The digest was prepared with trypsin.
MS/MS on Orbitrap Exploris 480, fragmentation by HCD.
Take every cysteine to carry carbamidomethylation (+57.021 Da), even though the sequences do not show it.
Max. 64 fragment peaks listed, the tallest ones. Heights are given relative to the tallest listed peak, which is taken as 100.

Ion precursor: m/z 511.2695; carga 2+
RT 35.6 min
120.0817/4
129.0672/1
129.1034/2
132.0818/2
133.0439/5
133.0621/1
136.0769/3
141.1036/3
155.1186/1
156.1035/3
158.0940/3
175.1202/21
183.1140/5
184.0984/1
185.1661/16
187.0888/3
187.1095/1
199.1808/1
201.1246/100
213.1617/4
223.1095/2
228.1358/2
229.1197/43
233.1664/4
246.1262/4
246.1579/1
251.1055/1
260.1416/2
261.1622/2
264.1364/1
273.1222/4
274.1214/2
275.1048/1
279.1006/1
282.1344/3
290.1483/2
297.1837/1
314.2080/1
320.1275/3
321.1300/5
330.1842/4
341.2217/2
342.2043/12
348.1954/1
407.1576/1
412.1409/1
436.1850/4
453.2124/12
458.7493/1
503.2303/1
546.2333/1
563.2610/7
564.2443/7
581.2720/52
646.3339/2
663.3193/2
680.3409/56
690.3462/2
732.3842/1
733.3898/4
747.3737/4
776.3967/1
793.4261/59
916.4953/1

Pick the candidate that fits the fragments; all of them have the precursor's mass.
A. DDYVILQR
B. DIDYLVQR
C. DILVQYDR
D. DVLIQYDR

DILVQYDR, labeled C. Count the b and y ions that match: 1 for A, 3 for B, 8 for C and 5 for D.

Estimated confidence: very high, 99%
Peaks accounted for: 201.1246 [a2+] | 793.4261 [y6+] | 680.3409 [y5+] | 581.2720 [y4+] | 229.1197 [b2+] | 175.1202 [y1+] | 185.1661 [internal-LV-CO] | 342.2043 [b3+] | 453.2124 [y3+] | 564.2443 [y4-NH3+] | 563.2610 [y4-H2O+] | 436.1850 [y3-NH3+] | 213.1617 [internal-LV] | 273.1222 [y2-NH3+] | 136.0769 [immonium Y] | 158.0940 [y1-NH3+] | 282.1344 [y4-H2O++] | 341.2217 [internal-LVQ] | 663.3193 [y5-NH3+] | 290.1483 [y2+] | 228.1358 [internal-VQ] | 251.1055 [internal-YD-CO] | 279.1006 [internal-YD] | 314.2080 [a3+] | 407.1576 [internal-QYD] | 776.3967 [y6-NH3+]